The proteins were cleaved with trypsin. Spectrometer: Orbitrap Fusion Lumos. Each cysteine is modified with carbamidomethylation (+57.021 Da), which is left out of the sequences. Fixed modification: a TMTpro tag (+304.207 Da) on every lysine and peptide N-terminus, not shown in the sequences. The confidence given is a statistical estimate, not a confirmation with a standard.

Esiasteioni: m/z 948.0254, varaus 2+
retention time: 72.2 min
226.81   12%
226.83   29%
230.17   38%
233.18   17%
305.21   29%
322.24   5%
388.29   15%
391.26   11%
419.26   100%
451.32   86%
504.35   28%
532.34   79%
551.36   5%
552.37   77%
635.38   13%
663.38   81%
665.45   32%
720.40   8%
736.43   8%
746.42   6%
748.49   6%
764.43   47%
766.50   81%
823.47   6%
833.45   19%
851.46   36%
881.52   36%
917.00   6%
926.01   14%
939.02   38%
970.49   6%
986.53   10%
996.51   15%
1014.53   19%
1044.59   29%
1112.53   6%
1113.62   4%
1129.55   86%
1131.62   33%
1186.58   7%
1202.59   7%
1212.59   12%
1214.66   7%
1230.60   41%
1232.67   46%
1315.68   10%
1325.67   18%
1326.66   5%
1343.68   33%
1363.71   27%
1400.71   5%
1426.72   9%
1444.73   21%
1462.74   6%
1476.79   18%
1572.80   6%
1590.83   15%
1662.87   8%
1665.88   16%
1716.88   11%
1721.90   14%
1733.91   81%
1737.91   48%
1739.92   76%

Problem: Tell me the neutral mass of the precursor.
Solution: 1894.036 Da. Working: subtract the proton mass 1.00728 from the m/z, then multiply by 2.

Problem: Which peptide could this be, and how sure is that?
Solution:
#1 NLMTSYDTLTK 99%

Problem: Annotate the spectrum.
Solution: 305.21 cleaved tag; 391.26 a(1); 419.26 b(1); 451.32 y(1); 504.35 a(2); 532.34 b(2); 552.37 y(2); 635.38 a(3); 663.38 b(3); 665.45 y(3); 736.43 a(4); 746.42 b(4)-H2O; 748.49 y(4)-H2O; 764.43 b(4); 766.50 y(4); 823.47 a(5); 833.45 b(5)-H2O; 851.46 b(5); 881.52 y(5); 939.02 parent-H2O++; 986.53 a(6); 996.51 b(6)-H2O; 1014.53 b(6); 1044.59 y(6); 1112.53 b(7)-NH3; 1113.62 y(7)-H2O; 1129.55 b(7); 1131.62 y(7); 1212.59 b(8)-H2O; 1214.66 y(8)-H2O; 1230.60 b(8); 1232.67 y(8); 1315.68 a(9); 1325.67 b(9)-H2O; 1326.66 b(9)-NH3; 1343.68 b(9); 1363.71 y(9); 1426.72 b(10)-H2O; 1444.73 b(10); 1476.79 y(10)

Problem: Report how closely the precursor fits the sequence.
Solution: The expected m/z is 948.0256, making the error -0.2 ppm.

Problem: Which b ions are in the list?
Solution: b1, b2, b3, b4, b5, b6, b7, b8, b9 and b10.

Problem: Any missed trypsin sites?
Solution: None.

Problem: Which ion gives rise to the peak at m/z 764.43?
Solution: What appears at m/z 764.43 is b(4), namely the first 4 residues (NLMT), charge 1+.